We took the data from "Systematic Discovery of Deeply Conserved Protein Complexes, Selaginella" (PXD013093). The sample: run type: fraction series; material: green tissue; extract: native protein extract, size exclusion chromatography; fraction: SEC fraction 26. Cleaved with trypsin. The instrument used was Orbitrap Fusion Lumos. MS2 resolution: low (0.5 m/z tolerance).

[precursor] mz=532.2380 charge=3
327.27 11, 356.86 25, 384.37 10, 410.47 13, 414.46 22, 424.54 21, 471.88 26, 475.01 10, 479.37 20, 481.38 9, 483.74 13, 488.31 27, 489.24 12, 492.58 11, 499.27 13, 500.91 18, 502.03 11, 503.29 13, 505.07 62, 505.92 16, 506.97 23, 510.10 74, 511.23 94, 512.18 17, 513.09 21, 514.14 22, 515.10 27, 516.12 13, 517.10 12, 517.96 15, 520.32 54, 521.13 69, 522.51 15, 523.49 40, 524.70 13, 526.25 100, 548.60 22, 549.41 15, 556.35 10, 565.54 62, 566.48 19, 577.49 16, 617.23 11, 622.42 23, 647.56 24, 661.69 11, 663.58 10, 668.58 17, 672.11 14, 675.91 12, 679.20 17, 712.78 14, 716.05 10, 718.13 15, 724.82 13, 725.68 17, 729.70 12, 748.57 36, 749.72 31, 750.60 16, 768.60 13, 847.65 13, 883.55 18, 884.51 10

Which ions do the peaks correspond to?
327.27 -> b(6)^2+, 414.46 -> y(7)^2+, 471.88 -> y(8)^2+, 499.27 -> b(4), 520.32 -> y(9)^2+, 526.25 -> parent-H2O^3+, 556.35 -> b(5), 565.54 -> y(5), 566.48 -> y(5) isotope, 668.58 -> b(12)^2+, 724.82 -> b(13)^2+

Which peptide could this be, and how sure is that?
- HTMEGPDDM[+15.9949]PAHIK (99%)

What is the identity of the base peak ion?
The annotation at m/z 526.25 is parent-H2O^3+, which stands for the whole peptide after loss of water.

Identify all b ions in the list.
b4, b5, b6, b12 and b13.

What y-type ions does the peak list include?
y5, y7, y8 and y9.